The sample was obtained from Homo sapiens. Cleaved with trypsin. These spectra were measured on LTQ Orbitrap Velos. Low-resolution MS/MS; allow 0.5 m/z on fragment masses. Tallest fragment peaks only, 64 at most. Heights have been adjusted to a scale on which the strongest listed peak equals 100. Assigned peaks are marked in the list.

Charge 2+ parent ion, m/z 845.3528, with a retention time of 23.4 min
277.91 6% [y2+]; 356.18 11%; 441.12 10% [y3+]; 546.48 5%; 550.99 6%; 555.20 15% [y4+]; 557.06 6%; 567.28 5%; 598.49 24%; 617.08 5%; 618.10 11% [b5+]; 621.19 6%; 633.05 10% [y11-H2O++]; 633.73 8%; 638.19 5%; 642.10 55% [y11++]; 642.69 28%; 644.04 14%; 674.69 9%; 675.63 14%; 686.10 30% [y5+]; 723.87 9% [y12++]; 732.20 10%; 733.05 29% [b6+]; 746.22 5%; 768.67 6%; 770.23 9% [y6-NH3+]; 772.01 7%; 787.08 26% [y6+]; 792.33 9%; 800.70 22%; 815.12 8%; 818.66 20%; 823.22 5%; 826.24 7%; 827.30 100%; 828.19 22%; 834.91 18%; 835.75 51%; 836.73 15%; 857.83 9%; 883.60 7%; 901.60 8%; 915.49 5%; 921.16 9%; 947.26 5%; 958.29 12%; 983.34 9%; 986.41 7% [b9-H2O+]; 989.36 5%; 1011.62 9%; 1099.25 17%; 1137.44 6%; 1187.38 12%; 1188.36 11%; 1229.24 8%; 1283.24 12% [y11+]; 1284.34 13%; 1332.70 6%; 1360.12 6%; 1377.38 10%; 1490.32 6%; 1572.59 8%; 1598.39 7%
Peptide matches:
1) ENYPNDGLTMNYCR, firm
Molecular formula: C70H104N20O25S2 | Calculated monoisotopic mass: 1688.6923 Da | Explained intensity: 26% | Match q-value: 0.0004 | Protein's organism: Homo sapiens | Measured neutral mass: 1688.691 Da | Cleavage: one end was not made by the enzyme | Order not shown by the fragments: E1-N2, P4-N5, G7-L8, C13-R14